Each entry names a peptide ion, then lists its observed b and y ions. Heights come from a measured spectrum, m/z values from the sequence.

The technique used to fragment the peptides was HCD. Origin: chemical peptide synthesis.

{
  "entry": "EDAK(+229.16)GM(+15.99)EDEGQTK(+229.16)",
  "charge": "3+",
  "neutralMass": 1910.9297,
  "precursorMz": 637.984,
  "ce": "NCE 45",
  "productMz": [245.077,376.276,477.323,605.382,662.403,673.372,730.393,791.446,906.473],
  "intensity": [0.24,0.97,1.00,0.18,0.55,0.21,0.19,0.20,0.15],
  "ann": ["b2","y1","y2","y3","y4","b4","b5","y5","y6"]
}

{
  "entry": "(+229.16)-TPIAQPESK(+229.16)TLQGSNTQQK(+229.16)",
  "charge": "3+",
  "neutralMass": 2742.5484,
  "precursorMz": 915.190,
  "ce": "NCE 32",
  "productMz": [331.218,376.276,428.271,504.334,541.355,612.392,632.393,705.922,733.441,740.450,756.445,812.987,845.996,847.484,877.017,889.512,934.516,966.546,991.537,1002.560,1066.589,1102.108,1119.596,1120.618,1158.650,1207.176,1232.680,1333.727],
  "intensity": [1.00,0.49,0.04,0.27,0.28,0.35,0.14,0.08,0.14,0.39,0.07,0.06,0.04,0.10,0.04,0.08,0.12,0.07,0.39,0.34,0.04,0.08,0.17,0.12,0.04,0.14,0.14,0.13],
  "ann": ["b1","y1","b2","y2","b3","b4","y3","b9^2+","y4","b5","b10^2+","b11^2+","y11^2+","y5","b12^2+","y12^2+","y6","b7","y7","y14^2+","y15^2+","y16^2+","y8","b17^2+","y17^2+","y18^2+","y9","y10"]
}

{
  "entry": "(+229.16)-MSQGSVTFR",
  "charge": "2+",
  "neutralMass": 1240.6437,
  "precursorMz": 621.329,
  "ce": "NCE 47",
  "productMz": [175.119,322.187,361.211,423.235,448.243,522.303,576.301,609.336,633.323,666.357,720.355,794.416,819.423,881.448,920.471],
  "intensity": [1.00,0.15,0.37,0.08,0.25,0.03,0.18,0.02,0.37,0.08,0.47,0.03,0.07,0.08,0.03],
  "ann": ["y1","y2","b1","y3","b2","y4","b3","y5","b4","y6","b5","y7","b6","y8","b7"]
}

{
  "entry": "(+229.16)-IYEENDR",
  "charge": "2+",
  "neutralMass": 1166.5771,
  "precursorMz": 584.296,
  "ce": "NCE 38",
  "productMz": [175.119,290.146,343.254,404.189,506.318,533.231,635.360,662.274,764.403,825.337,878.446,993.473],
  "intensity": [1.00,0.07,0.27,0.11,0.12,0.07,0.20,0.09,0.12,0.19,0.07,0.31],
  "ann": ["y1","y2","b1","y3","b2","y4","b3","y5","b4","y6","b5","b6"]
}

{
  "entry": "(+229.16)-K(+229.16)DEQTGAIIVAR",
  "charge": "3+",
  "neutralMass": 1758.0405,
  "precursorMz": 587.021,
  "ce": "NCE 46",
  "productMz": [175.119,246.156,294.218,345.224,351.731,416.252,458.309,480.282,530.806,559.316,571.393,586.817,587.428,594.835,642.430,651.377,699.451,702.455,707.919,792.972,800.499,831.498,928.557,1057.600,1117.625,1172.627,1188.662,1301.747],
  "intensity": [0.80,0.12,0.05,0.13,0.66,0.26,0.13,0.20,0.17,1.00,0.07,0.03,0.02,0.94,0.06,0.16,0.19,0.07,0.01,0.03,0.13,0.03,0.09,0.19,0.06,0.08,0.09,0.02],
  "ann": ["y1","y2","b1^2+","y3","b2^2+","b3^2+","y4","b4^2+","b5^2+","b6^2+","y5","y11^2+","b1","b7^2+","y6","b8^2+","y7","b2","b9^2+","b11^2+","y8","b3","y9","y10","b6","y11","b7","b8"]
}

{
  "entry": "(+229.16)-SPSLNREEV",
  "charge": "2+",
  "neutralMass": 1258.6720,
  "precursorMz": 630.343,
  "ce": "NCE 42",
  "productMz": [118.086,247.129,317.202,376.171,414.255,442.761,472.246,501.287,507.283,532.273,571.804,614.371,646.315,728.414,759.400,846.432,943.484],
  "intensity": [0.09,0.02,1.00,0.02,0.02,0.27,0.02,0.70,0.10,0.09,0.19,0.48,0.10,0.27,0.08,0.10,0.64],
  "ann": ["y1","y2","b1","y3","b2","b6^2+","y8^2+","b3","b7^2+","y4","b8^2+","b4","y5","b5","y6","y7","y8"]
}

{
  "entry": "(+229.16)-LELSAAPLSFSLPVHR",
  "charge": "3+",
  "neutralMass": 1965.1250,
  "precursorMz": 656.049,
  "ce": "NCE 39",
  "productMz": [175.119,254.653,311.195,312.178,343.254,411.246,428.245,471.761,472.297,508.299,576.830,585.381,621.383,672.413,691.383,708.415,743.450,814.487,855.484,911.540,942.516,1024.624,1055.600,1111.656,1152.652],
  "intensity": [0.23,0.08,0.02,0.09,0.08,0.05,0.01,0.01,0.20,0.73,0.04,0.17,0.15,0.39,0.02,0.38,0.77,1.00,0.23,0.01,0.47,0.04,0.12,0.02,0.15],
  "ann": ["y1","y4^2+","y5^2+","y2","b1","y3","y7^2+","y8^2+","b2","y4","y10^2+","b3","y5","b4","y13^2+","y6","b5","b6","y7","b7","y8","b8","y9","b9","y10"]
}

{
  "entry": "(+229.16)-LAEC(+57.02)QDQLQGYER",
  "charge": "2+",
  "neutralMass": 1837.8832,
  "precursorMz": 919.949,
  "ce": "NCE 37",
  "productMz": [175.119,304.162,343.254,414.291,467.225,524.246,543.334,652.305,703.365,765.389,831.423,893.448,946.450,1008.474,1074.509,1136.533,1187.593,1296.564,1315.651,1372.673,1425.606,1496.643],
  "intensity": [0.67,0.06,0.72,0.40,0.06,0.24,0.54,0.14,0.21,0.10,0.19,1.00,0.75,0.11,0.38,0.09,0.19,0.25,0.07,0.04,0.17,0.39],
  "ann": ["y1","y2","b1","b2","y3","y4","b3","y5","b4","y6","b5","y7","b6","y8","b7","y9","b8","y10","b9","b10","y11","y12"]
}

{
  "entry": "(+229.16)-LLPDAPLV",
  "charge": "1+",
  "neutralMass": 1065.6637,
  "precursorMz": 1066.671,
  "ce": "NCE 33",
  "productMz": [231.170,328.223,343.254,399.260,456.338,553.391,611.340,668.418,724.424,739.455,836.508,949.592],
  "intensity": [0.02,0.20,0.66,0.05,1.00,0.02,0.14,0.89,0.07,0.40,0.04,0.08],
  "ann": ["y2","y3","b1","y4","b2","b3","y6","b4","y7","b5","b6","b7"]
}

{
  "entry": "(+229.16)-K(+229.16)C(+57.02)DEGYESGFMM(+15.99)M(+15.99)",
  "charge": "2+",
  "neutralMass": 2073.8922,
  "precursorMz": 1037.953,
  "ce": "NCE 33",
  "productMz": [166.053,313.089,444.129,587.428,591.198,606.310,648.219,670.831,714.347,735.251,742.858,747.459,816.392,862.486,881.913,955.430,991.528,1048.550,1211.613,1340.656,1427.688,1484.709,1631.778,1762.818],
  "intensity": [0.20,0.29,0.16,0.14,0.03,0.15,0.02,0.37,0.20,0.03,0.76,0.03,1.00,0.31,0.33,0.11,0.11,0.06,0.11,0.17,0.05,0.08,0.09,0.02],
  "ann": ["y1","y2","y3","b1","y4","b6^2+","y5","b7^2+","b8^2+","y6","b9^2+","b2","b10^2+","b3","b11^2+","b12^2+","b4","b5","b6","b7","b8","b9","b10","b11"]
}

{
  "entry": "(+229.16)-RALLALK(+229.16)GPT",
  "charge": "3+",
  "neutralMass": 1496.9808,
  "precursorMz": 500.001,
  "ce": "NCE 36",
  "productMz": [120.066,193.639,217.118,229.158,274.140,285.700,342.242,377.760,386.271,434.303,457.308,570.393,612.931,631.398,641.442,683.477,744.482,754.514,815.519,867.598,928.603,1112.724],
  "intensity": [0.02,0.13,0.57,0.09,0.23,0.16,0.24,0.58,0.18,0.33,0.06,0.16,0.83,0.95,1.00,0.31,0.47,0.56,0.36,0.37,0.08,0.04],
  "ann": ["y1","b1^2+","y2","b2^2+","y3","b3^2+","b4^2+","b5^2+","b1","b6^2+","b2","b3","b7^2+","y4","b8^2+","b4","y5","b5","y6","b6","y7","y9"]
}

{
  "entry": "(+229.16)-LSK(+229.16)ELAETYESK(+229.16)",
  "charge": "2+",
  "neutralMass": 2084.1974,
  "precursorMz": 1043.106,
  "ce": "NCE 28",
  "productMz": [343.254,376.276,430.286,463.308,550.858,592.350,615.379,665.903,747.434,755.414,787.544,811.956,828.466,855.472,856.461,871.982,916.587,985.504,1029.671,1056.541,1100.708,1169.625,1229.751,1298.668,1330.798,1493.862,1622.904,1655.926,1709.936,1742.958],
  "intensity": [0.32,0.47,0.15,1.00,0.05,0.26,0.08,0.09,0.11,0.36,0.26,0.15,0.17,0.13,0.51,0.57,0.65,0.29,0.47,0.48,0.46,0.40,0.65,0.32,0.28,0.20,0.44,0.07,0.11,0.26],
  "ann": ["b1","y1","b2","y2","b6^2+","y3","b7^2+","b8^2+","b9^2+","y4","b3","b10^2+","y10^2+","b11^2+","y5","y11^2+","b4","y6","b5","y7","b6","y8","b7","y9","b8","b9","b10","y10","b11","y11"]
}